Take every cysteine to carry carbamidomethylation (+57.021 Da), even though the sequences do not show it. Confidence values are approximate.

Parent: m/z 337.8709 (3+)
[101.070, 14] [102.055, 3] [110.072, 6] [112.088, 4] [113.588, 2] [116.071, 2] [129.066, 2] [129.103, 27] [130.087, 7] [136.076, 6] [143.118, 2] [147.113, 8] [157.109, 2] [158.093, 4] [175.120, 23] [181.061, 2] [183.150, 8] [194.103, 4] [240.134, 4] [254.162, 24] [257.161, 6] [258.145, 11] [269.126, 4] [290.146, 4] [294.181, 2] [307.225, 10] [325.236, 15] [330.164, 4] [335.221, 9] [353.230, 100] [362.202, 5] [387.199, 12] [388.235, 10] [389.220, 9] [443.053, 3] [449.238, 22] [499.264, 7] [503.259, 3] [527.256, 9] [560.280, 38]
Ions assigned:
imm(Q)	101.070
imm(R-NH3)	112.088
y1-H2O	129.103
y1-NH3	130.087
y1	147.113
b2	254.162
y2-H2O	257.161
y2-NH3	258.145
int. PVP	294.181
a3	325.236
b3-H2O	335.221
b3	353.230
y3	362.202
y4	449.238
Assignment: RPVPISSQK
Chance of being right: 99%
Modified residues: none | Calculated monoisotopic mass: 1010.5873 Da | Precursor mass error: +3.5 ppm | Cleavages seen: 5 of 8 | Observed mass: 1010.591 Da | Order not shown by the fragments: R1-P2, P4-I5, S7-Q8

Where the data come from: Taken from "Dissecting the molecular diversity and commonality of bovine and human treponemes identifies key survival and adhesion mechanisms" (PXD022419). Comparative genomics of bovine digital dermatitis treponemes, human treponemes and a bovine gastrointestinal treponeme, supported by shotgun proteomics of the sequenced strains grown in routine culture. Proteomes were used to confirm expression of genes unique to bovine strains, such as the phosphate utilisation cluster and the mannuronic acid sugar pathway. Recorded for this sample: organism: Treponema sp. T19; material: cell pellet. Proteins were proteolysed with trypsin. For these measurements the instrument was Q Exactive.